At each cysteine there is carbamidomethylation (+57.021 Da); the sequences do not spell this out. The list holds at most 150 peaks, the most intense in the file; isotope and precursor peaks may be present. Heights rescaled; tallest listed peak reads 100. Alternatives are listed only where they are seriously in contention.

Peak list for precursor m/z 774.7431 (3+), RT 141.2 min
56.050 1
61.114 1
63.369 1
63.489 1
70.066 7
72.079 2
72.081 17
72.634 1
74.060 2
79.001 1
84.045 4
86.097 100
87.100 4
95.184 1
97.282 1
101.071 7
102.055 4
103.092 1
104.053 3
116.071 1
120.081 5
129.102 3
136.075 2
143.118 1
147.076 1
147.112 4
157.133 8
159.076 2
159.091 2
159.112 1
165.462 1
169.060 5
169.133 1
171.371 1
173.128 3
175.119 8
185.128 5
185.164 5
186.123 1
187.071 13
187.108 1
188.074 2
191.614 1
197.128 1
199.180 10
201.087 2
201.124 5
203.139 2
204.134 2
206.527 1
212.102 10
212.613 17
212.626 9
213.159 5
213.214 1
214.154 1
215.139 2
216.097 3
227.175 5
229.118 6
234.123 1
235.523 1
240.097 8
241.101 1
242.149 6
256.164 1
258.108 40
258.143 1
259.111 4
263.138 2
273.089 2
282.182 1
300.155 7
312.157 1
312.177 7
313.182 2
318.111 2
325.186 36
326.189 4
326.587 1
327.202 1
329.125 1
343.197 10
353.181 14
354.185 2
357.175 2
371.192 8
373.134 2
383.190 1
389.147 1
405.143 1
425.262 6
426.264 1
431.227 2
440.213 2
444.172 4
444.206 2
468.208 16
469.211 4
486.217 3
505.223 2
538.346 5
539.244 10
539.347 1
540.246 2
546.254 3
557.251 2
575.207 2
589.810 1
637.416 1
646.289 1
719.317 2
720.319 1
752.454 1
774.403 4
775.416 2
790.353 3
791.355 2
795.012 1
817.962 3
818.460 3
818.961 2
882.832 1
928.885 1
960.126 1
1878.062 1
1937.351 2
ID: EGAIDAMSQLDLVDLNVILHR (0.99)
Modified residues: none | Chemical formula: C100H168N28O33S | Precursor error: +1.1 ppm | Intensity explained: 67% | Bond coverage: 11 of 20 | Species: Cryptococcus neoformans | Measured neutral mass: 2321.207 Da
Fragment assignments: 72.081 -> V immonium, 84.045 -> E-H2O immonium, 86.097 -> L/I immonium, 87.100 -> L/I immonium iso1, 101.071 -> Q immonium, 102.055 -> a1, 104.053 -> M immonium, 157.133 -> int. AI-CO, 159.076 -> a2, 169.060 -> b2-H2O, 175.119 -> y1, 185.128 -> int. AI, 185.164 -> int. LV-CO, 187.071 -> b2, 188.074 -> b2 iso1, 199.180 -> int. IL-CO, 201.124 -> int. ID-CO, 213.159 -> int. LV, 214.154 -> int. QL-CO, 216.097 -> int. SQ, 227.175 -> int. IL, 229.118 -> int. ID, 240.097 -> b3-H2O, 241.101 -> b3-H2O iso1, 242.149 -> int. QL, 258.108 -> b3, 259.111 -> b3 iso1, 300.155 -> int. AID, 312.177 -> y2, 313.182 -> y2 iso1, 318.111 -> int. DAM, 327.202 -> int. LNV, 343.197 -> a4, 353.181 -> b4-H2O, 354.185 -> b4-H2O iso1, 357.175 -> int. QLD, 371.192 -> b4, 405.143 -> int. DAMS, 425.262 -> y3, 426.264 -> y3 iso1, 444.206 -> int. SQLD, 468.208 -> b5-H2O, 469.211 -> b5-H2O iso1, 486.217 -> b5, 538.346 -> y4, 539.244 -> b6-H2O, 539.347 -> y4 iso1, 540.246 -> b6-H2O iso1, 557.251 -> b6, 637.416 -> y5, 817.962 -> y14²⁺, 818.460 -> y14²⁺ iso1, 818.961 -> y14²⁺ iso2

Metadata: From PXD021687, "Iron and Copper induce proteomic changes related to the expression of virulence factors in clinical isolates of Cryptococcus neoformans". The specimen is from Cryptococcus neoformans VNI. The sample: strain: clinical isolate 2807 (VNI); material: cytoplasmic protein extract of yeast cells; medium: minimal medium. Protease for the digest: trypsin. Instrument | Q Exactive HF.